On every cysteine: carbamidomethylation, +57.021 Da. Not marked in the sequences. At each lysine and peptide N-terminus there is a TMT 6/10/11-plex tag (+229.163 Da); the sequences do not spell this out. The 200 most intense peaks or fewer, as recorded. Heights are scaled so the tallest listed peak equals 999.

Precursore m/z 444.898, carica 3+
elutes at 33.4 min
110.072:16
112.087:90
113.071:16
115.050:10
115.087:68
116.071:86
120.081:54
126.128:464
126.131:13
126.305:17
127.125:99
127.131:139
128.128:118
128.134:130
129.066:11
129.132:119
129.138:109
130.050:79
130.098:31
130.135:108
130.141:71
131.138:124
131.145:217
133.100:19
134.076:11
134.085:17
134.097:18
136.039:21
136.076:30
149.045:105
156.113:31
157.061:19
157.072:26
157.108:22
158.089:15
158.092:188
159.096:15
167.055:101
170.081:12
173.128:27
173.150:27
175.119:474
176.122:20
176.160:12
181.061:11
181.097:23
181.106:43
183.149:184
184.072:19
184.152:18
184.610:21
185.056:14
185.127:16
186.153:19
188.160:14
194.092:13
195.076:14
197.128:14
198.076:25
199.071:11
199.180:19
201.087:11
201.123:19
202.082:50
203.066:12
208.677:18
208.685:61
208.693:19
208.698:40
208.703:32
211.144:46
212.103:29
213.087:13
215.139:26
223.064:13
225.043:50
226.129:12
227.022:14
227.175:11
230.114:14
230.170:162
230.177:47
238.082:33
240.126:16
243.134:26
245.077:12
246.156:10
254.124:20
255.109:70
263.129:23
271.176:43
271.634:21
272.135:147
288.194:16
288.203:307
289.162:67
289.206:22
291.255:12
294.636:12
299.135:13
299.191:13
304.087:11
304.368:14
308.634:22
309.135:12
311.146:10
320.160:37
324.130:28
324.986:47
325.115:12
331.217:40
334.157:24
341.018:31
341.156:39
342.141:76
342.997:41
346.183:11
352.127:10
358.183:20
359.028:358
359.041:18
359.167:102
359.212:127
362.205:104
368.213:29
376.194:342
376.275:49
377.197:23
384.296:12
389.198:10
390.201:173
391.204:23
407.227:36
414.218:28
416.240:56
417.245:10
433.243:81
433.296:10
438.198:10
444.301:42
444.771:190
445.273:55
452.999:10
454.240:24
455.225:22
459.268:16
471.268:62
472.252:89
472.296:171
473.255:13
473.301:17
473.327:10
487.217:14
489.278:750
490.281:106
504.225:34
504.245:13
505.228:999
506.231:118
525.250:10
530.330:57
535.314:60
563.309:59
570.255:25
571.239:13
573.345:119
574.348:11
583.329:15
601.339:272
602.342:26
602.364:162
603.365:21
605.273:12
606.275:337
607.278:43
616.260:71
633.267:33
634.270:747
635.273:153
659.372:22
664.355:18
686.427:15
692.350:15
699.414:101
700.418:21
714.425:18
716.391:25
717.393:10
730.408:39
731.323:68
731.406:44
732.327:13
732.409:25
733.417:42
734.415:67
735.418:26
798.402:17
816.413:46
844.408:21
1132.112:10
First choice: CDEPILSNR
Match confidence: confident, 99%
Competing matches: nothing close
Modified residues: only the fixed ones | Chemical formula: C52[13C]4H94N15[15N]O19S | Monoisotopic mass: 1331.6706 Da | Intensity explained: 60% | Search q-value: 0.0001 | Observed mass: 1331.672 Da
Annotated peaks:
y1	175.119
y2	289.162
y3	376.194
y4	489.278
y5	602.364
y6	699.414
b1	390.201
b2	505.228
b3	634.270
b4	731.323
b5	844.408
y1-H2O	157.108
y1-NH3	158.092
y2-NH3	272.135
y3-H2O	358.183
y3-NH3	359.167
y4-H2O	471.268
b2-H2O	487.217
b3-H2O	616.260
a1	362.205
a3	606.275
a5	816.413
internal-LS-CO	173.128
internal-PI-CO	183.149
internal-SN-H2O	184.072
internal-IL-CO	199.180
internal-LS	201.123
internal-SN	202.082
internal-PI	211.144
internal-IL	227.175
internal-DE	245.077
imm. R-NH3	112.087
tag ion	230.170
reporter ion	126.128
reporter ion	126.131
reporter ion	127.125
reporter ion	127.131
reporter ion	128.128
reporter ion	128.134
reporter ion	129.132
reporter ion	129.138
reporter ion	130.135
reporter ion	130.141
reporter ion	131.138
reporter ion	131.145
y1-NH3 isotope	159.096
y1 isotope	176.122
internal-PI-CO isotope	184.152
y3 isotope	377.197
b1 isotope	391.204
y4 isotope	490.281
b2 isotope	506.231
y5 isotope	603.365
a3 isotope	607.278
b3 isotope	635.273
y6 isotope	700.418
b4 isotope	732.327

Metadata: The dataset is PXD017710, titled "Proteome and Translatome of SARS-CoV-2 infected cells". Sample origin: Homo sapiens. Conditions of this sample: run type: fraction series; material: cells; fraction: 1. Protein cleavage by trypsin. The mass spectrometer used was Q Exactive HF, with HCD as the fragmentation method.